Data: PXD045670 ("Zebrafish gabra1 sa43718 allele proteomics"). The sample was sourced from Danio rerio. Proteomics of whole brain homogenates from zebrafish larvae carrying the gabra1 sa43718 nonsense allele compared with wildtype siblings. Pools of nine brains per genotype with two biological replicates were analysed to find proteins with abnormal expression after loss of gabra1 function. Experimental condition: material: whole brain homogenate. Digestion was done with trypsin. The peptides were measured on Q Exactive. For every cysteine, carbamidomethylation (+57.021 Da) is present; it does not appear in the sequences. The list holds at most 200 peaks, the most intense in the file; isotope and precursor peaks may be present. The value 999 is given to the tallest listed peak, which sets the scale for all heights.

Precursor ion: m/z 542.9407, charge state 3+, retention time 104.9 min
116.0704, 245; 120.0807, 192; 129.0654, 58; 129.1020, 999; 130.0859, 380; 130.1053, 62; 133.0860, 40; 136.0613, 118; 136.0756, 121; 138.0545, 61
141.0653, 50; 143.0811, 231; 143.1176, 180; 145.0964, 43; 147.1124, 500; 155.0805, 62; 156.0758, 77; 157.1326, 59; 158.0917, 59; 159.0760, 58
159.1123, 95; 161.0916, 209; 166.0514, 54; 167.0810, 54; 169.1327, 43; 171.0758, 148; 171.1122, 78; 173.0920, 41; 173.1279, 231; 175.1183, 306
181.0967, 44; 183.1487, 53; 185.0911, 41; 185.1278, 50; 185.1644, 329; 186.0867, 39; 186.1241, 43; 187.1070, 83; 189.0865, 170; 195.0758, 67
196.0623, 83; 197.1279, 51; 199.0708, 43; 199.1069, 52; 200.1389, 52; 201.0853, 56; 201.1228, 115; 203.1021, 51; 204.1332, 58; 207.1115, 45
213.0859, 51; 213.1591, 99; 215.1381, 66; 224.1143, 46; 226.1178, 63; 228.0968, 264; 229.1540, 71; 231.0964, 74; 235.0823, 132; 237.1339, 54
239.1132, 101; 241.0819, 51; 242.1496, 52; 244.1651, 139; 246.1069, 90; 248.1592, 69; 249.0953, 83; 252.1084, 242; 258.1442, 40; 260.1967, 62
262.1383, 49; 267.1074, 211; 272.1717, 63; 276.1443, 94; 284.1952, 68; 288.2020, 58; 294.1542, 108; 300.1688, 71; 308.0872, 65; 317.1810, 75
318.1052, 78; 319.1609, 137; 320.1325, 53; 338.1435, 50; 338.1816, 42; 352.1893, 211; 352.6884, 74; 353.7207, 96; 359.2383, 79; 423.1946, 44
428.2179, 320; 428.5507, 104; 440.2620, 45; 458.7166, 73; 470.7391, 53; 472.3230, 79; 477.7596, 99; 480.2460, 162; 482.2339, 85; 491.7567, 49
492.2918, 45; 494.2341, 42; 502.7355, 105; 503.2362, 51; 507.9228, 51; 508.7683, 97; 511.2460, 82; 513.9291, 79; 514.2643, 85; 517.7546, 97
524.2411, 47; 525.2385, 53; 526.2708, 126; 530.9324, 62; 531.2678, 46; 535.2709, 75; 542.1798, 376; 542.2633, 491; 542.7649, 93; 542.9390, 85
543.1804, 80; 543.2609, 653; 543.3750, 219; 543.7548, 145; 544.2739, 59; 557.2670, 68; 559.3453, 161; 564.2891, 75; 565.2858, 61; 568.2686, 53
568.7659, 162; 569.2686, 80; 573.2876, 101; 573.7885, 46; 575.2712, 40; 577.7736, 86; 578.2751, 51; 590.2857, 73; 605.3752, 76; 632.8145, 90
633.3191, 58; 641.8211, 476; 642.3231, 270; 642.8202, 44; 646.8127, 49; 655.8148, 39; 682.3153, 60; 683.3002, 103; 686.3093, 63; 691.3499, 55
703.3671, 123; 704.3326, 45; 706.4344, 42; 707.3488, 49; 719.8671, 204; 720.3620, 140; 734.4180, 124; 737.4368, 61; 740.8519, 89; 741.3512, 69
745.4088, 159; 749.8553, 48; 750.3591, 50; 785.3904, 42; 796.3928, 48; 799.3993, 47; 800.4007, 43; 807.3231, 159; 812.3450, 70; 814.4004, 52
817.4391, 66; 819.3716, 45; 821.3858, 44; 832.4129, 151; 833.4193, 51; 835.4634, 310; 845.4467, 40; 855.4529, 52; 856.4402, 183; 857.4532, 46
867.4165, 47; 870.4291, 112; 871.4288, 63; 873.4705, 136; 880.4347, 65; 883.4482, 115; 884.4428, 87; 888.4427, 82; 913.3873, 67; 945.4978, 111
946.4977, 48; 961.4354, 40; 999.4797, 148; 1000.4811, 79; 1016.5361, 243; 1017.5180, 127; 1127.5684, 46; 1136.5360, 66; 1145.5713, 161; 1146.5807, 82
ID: STGVHEALELRDGDK, very strong, 99%
Modifications: none; Chemical formula: C67H111N21O26; Calculated monoisotopic mass: 1625.8009 Da; Bonds covered: 13 of 14; Precursor neutral mass: 1625.800 Da; Cleavage: one end was not made by the enzyme; Order not fixed by the main ion series: R11-D12
Annotated peaks:
y1-H2O: 129.1020
y1-NH3: 130.0859
y1-H2O 13C: 130.1053
y1: 147.1124
a2: 161.0916
b2-H2O: 171.0758
b2: 189.0865
b3-H2O: 228.0968
b3: 246.1069
int(TGV): 258.1442
y2: 262.1383
int(GVH): 294.1542
y3: 319.1609
int(HEA-H2O): 320.1325
int(HEA): 338.1435
y6++: 352.1893
y6++ 13C: 352.6884
int(GVHE): 423.1946
y13+++: 480.2460
b5: 482.2339
y9++: 508.7683
y14+++: 513.9291
y14+++ 13C: 514.2643
parent+++: 542.9390
y10-H2O++: 564.2891
y10++: 573.2876
y10++ 13C: 573.7885
y5: 590.2857
y11-H2O++: 632.8145
y11-H2O++ 13C: 633.3191
y11++: 641.8211
y11++ 13C: 642.3231
y11++ 13C2: 642.8202
b7: 682.3153
y12++: 691.3499
y6: 703.3671
y13++: 719.8671
y13++ 13C: 720.3620
b14++: 740.8519
b14++ 13C: 741.3512
y7-H2O: 814.4004
y7: 832.4129
y7 13C: 833.4193
y8: 945.4978
y8 13C: 946.4977
y9: 1016.5361
y10-H2O: 1127.5684
y10: 1145.5713
y10 13C: 1146.5807